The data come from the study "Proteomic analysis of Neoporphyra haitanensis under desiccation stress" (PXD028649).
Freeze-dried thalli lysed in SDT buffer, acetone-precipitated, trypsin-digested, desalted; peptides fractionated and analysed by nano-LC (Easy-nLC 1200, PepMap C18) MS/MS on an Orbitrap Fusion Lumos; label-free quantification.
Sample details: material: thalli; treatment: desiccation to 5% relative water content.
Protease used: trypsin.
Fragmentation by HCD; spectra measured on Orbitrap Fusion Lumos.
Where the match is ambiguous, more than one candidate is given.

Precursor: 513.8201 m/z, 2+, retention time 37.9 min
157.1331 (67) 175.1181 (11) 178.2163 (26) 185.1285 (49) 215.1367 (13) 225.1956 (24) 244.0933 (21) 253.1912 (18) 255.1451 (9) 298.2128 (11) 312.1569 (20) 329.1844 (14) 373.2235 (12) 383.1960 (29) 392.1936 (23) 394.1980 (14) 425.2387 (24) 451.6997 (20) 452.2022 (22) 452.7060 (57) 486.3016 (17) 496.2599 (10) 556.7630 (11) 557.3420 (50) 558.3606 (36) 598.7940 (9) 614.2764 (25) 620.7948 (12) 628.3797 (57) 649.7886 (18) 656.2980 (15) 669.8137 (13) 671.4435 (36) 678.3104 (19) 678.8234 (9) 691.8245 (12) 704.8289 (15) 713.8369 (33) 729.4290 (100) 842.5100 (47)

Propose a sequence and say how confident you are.
ALLTAALTPR (0.99)

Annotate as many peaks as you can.
157.1331 (a2), 175.1181 (y1), 185.1285 (b2), 255.1451 (y2-NH3), 298.2128 (b3), 373.2235 (y3), 486.3016 (y4), 557.3420 (y5), 628.3797 (y6), 729.4290 (y7), 842.5100 (y8)

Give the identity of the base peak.
The peak at m/z 729.4290 is y7: the last 7 residues (TAALTPR), charge 1+.

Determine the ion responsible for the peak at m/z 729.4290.
m/z 729.4290 is identified as y7, representing the last 7 residues (TAALTPR), charge 1+.